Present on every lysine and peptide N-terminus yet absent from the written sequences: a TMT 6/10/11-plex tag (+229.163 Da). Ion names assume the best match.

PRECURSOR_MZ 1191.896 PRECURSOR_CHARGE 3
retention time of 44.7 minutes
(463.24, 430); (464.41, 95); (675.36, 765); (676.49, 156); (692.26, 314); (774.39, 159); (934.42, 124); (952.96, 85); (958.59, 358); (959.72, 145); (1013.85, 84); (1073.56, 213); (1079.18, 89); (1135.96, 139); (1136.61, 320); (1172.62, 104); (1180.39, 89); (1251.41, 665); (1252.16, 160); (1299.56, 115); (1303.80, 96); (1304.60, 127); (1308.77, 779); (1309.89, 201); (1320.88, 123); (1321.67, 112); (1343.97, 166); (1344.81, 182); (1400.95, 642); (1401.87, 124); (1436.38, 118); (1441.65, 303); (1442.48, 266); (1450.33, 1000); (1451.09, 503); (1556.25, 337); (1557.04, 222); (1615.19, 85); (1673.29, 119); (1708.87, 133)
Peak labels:
463.24 → y2
675.36 → y4
774.39 → y5
958.59 → y7
1073.56 → y8
1303.80 → y10
952.96 → y13++
1320.88 → y20++
1441.65 → y22++
1615.19 → y25++
692.26 → b4
934.42 → b6
1013.85 → b14++
1135.96 → b16++
1251.41 → b18++
1308.77 → b19++
1343.97 → b20++
1400.95 → b21++
1450.33 → b22++
1556.25 → b24++
1299.56 → b19-H2O++
464.41 → y2 M+1
676.49 → y4 M+1
959.72 → y7 M+1
Possible identities:
1) DTMDLESSSSEEEKEDDDDALVPDSK, 90%
Elemental formula: C138[13C]12H240N31[15N]3O63S
Bond coverage: 12 of 25
Protein match: Transport and Golgi organization protein 1 homolog (MIA3, Q5JRA6)
Protein positions: 399-424
Stretches of unproven order: T2-D4, L5-E6, S7-E13, E15-D16, P23-D24, S25-K26

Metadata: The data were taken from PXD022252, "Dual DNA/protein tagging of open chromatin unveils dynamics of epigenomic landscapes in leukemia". The sample is from Homo sapiens. Experimental condition: material: nuclear lysate; extract: streptavidin enrichment of biotin-tagged chromatin proteins. The protease used was trypsin. Acquired on LTQ Orbitrap with CID. The fragment scans are low resolution (about ±0.5 m/z).